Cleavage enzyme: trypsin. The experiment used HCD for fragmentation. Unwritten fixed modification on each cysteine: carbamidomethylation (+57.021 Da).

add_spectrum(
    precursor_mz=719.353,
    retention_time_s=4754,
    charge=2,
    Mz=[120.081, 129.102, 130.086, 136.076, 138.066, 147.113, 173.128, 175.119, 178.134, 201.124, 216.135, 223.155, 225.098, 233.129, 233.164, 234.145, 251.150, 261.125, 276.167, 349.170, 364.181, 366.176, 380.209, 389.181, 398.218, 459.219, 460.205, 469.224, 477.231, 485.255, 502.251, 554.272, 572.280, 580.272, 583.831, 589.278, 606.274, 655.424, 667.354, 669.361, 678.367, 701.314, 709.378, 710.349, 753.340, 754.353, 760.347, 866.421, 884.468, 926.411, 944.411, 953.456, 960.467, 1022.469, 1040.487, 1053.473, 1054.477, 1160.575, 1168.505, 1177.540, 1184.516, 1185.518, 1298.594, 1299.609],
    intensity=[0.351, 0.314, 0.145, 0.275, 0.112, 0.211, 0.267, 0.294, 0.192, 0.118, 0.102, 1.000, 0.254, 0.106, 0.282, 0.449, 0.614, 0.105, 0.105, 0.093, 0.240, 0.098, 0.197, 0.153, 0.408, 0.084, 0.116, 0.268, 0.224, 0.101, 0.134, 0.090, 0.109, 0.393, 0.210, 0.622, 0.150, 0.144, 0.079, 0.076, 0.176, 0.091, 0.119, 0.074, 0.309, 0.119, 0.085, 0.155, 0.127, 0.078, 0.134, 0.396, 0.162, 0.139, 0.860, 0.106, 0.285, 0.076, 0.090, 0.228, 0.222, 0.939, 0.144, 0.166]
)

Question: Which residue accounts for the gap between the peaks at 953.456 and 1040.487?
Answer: The distance between the peaks is 87.031, which fits the residue mass of serine (S), 87.032.

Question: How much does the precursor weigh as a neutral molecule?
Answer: First m/z − 1.00728, then × 2: 1436.691 Da.

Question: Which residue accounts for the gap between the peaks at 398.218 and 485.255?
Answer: The observed gap, 87.037, agrees with the residue mass of serine (S), 87.032.

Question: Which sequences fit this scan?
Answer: FLHSSIFEQDSK
Probability: 0.99
Other candidates: nothing close

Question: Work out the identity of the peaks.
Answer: 223.155 [internal LH-CO]; 1040.487 [y9]; 589.278 [y10²⁺]; 251.150 [internal LH]; 234.145 [y2]; 398.218 [b3]; 953.456 [y8]; 580.272 [y10-H2O²⁺]; 120.081 [Imm-F]; 129.102 [y1-H2O]; 753.340 [y6]; 233.164 [a2]; 173.128 [internal SI-CO]; 225.098 [internal HS]; 1177.540 [y10]; 477.231 [y4]; 147.113 [y1]; 380.209 [b3-H2O]; 866.421 [y7]; 606.274 [y5]; 130.086 [y1-NH3]; 1022.469 [y9-H2O]; 201.124 [internal SI]; 460.205 [y4-NH3]; 572.280 [b5]; 216.135 [y2-H2O]; 485.255 [b4]; 349.170 [y3]; 554.272 [b5-H2O]; 459.219 [y4-H2O]; 667.354 [b6-H2O]; 710.349 [precursor-H2O²⁺]

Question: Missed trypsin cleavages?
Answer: No.